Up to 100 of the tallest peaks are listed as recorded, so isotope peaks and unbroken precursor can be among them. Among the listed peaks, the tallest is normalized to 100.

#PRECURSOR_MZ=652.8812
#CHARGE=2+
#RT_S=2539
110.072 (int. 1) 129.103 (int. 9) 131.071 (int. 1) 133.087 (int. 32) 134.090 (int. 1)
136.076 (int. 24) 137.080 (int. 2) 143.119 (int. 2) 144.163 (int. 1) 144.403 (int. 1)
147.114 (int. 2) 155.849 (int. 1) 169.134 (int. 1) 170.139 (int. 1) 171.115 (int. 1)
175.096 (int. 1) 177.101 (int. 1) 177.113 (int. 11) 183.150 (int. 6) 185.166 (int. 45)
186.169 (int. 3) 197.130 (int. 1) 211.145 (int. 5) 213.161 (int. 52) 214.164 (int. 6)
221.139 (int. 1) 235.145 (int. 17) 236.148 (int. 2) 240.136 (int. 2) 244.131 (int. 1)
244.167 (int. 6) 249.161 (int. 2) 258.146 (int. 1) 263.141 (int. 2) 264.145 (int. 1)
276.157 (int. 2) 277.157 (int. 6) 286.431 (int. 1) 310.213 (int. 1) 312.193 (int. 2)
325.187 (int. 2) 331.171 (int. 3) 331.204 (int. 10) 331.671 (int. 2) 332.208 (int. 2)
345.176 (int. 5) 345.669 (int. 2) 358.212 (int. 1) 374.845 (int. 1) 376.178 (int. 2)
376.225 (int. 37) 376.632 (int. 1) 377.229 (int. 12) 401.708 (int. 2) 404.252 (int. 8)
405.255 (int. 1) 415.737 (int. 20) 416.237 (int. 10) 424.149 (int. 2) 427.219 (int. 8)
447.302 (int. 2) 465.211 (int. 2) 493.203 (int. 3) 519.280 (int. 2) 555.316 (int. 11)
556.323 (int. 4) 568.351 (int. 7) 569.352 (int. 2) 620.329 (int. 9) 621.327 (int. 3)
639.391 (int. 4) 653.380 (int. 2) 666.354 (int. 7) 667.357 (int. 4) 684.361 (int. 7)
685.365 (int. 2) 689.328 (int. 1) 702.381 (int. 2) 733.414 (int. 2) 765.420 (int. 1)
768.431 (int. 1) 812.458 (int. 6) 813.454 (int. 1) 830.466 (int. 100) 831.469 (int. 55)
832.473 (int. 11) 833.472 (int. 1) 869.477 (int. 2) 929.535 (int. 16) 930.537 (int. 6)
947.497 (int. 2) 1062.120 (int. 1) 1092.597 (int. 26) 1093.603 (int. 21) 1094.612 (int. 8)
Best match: VIYVPLTDKEK
Posterior probability: 99%
Close rivals: n/a
Monoisotopic mass: 1303.7388 Da | Mass error: +7.0 ppm | Explained intensity: 81% | From protein: Protein-L-isoaspartate(D-aspartate) O-methyltransferase (PCMT1, P22061) | Organism: Homo sapiens | Measured neutral mass: 1303.748 Da | Residues the ladder does not order: V1-I2
Peak assignments: 147.114 = y1, 276.157 = y2, 404.252 = y3, 519.280 = y4, 620.329 = y5, 733.414 = y6, 830.466 = y7, 415.737 = y7(2+), 929.535 = y8, 1092.597 = y9, 213.161 = b2, 376.225 = b3, 129.103 = y1-H2O, 258.146 = y2-H2O, 812.458 = y7-H2O, 358.212 = b3-H2O, 185.166 = a2, 169.134 = int(VP-CO), 183.150 = int(PL-CO), 197.130 = int(VP), 211.145 = int(PL), 235.145 = int(YV-CO), 244.131 = int(DK), 249.161 = int(IY-CO), 263.141 = int(YV), 277.157 = int(IY), 310.213 = int(VPL), 312.193 = int(PLT), 345.176 = int(TDK), 427.219 = int(PLTD), 555.316 = int(PLTDK), 684.361 = int(PLTDKE), 136.076 = immonium Y, 137.080 = immonium Y M+1, 186.169 = a2 M+1, 214.164 = b2 M+1, 236.148 = int(YV-CO) M+1, 377.229 = b3 M+1, 405.255 = y3 M+1, 416.237 = y7(2+) M+1, 556.323 = int(PLTDK) M+1, 621.327 = y5 M+1, 685.365 = int(PLTDKE) M+1, 813.454 = y7-H2O M+1, 831.469 = y7 M+1, 832.473 = y7 M+2, 833.472 = y7 M+3, 930.537 = y8 M+1, 1093.603 = y9 M+1, 1094.612 = y9 M+2

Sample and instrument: The biological material was derived from Homo sapiens. The experiment used HCD for fragmentation.